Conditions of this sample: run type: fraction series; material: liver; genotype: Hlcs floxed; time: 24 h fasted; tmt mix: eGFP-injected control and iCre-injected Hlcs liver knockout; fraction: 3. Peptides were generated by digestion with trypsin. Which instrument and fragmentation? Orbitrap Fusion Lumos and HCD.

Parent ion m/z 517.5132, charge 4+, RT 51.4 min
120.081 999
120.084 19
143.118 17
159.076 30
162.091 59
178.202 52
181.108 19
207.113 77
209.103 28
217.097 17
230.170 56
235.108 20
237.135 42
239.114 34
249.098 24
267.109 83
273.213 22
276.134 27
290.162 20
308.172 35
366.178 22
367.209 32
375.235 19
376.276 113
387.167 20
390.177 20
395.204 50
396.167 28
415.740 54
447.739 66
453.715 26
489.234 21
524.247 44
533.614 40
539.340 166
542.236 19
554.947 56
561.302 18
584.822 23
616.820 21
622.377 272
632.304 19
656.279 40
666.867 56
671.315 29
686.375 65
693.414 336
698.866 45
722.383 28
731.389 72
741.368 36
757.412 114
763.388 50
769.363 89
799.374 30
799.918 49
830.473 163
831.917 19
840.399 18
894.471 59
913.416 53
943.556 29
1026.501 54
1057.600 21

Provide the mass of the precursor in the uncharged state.
Computed: 2066.024 Da. Method: (m/z − 1.00728) × 4.

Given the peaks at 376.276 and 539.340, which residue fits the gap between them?
A difference of 163.064 is observed; it matches tyrosine (Y), residue mass 163.063.

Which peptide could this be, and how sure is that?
{"FSAVHEFQNLHAM[Oxidation]YK[TMT6plex]": "99%"}

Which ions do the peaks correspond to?
120.081 is immonium F, 159.076 is internal-SA, 181.108 is internal-HA-CO, 207.113 is a2, 209.103 is internal-HA, 217.097 is b2-H2O, 230.170 is whole tag, 235.108 is b2, 237.135 is internal-VH, 239.114 is internal-HE-CO, 249.098 is internal-HE-H2O, 267.109 is internal-HE, 276.134 is internal-FQ, 308.172 is internal-AVH, 366.178 is internal-VHE, 376.276 is y1, 390.177 is internal-FQN, 395.204 is internal-SAVH, 415.740 is y5-CH4SO++, 447.739 is y5++, 539.340 is y2, 542.236 is internal-HEFQ, 554.947 is y11+++, 561.302 is y7++, 616.820 is y8-NH3++, 622.377 is y3-CH4SO, 666.867 is y9-CH4SO++, 671.315 is b6, 686.375 is y3, 693.414 is y4-CH4SO, 698.866 is y9++, 731.389 is y10-CH4SO++, 757.412 is y4, 763.388 is y10++, 799.918 is y11-CH4SO++, 830.473 is y5-CH4SO, 831.917 is y11++, 894.471 is y5, 943.556 is y6-CH4SO, 1057.600 is y7-CH4SO

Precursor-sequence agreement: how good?
Calculated m/z 517.5134 implies an error of -0.5 ppm.

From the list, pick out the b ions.
b2 and b6.

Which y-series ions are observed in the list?
y1, y2, y3, y4, y5, y7, y9, y10 and y11.

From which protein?
Glycogen [starch] synthase, liver (Gys2, Q8VCB3), residues 287 to 301.